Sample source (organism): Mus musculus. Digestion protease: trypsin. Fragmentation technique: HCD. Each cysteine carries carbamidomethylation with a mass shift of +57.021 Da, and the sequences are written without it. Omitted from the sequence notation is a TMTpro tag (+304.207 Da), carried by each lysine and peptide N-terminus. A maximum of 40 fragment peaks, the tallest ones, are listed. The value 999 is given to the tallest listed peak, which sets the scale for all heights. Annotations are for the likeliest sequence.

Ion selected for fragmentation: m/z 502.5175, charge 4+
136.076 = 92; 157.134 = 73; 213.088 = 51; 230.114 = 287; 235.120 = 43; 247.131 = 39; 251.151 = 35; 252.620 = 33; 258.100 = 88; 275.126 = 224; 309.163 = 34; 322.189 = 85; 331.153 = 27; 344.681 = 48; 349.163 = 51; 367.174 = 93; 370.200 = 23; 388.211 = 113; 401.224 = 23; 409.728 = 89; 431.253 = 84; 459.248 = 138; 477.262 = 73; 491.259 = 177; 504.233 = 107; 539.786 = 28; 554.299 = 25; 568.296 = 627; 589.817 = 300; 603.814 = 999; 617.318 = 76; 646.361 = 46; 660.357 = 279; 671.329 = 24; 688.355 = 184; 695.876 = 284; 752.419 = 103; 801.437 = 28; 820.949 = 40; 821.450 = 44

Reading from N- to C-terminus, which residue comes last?
Asparagine, i.e. N.

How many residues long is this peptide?
The peptide has 15 residues.

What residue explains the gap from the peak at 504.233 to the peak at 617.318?
The distance between the peaks is 113.085, which fits the residue mass of leucine or isoleucine (L/I), 113.084.

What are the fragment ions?
230.11 y2, 367.17 y3, 504.23 y4, 252.62 y4²⁺, 617.32 y5, 309.16 y5²⁺, 688.36 y6, 344.68 y6²⁺, 801.44 y7, 401.22 y7²⁺, 409.73 b4²⁺, 491.26 b5²⁺, 539.79 b6²⁺, 568.30 b7²⁺, 603.81 b8²⁺, 660.36 b9²⁺, 695.88 b10²⁺, 752.42 b11²⁺, 820.95 b12²⁺, 213.09 y2-NH3, 349.16 y3-H2O, 671.33 y6-NH3, 235.12 internal-HP, 247.13 internal-HH-CO, 251.15 internal-IH, 275.13 internal-HH, 322.19 internal-AIH, 388.21 internal-IHH, 459.25 internal-AIHH, 136.08 imm Y, 821.45 b12²⁺ iso1

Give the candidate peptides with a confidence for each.
RDQNYPGAIAIHHPN (almost certain, 99%)

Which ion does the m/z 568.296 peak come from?
m/z 568.296 is labelled b7²⁺, which refers to the first 7 residues (RDQNYPG), charge 2+.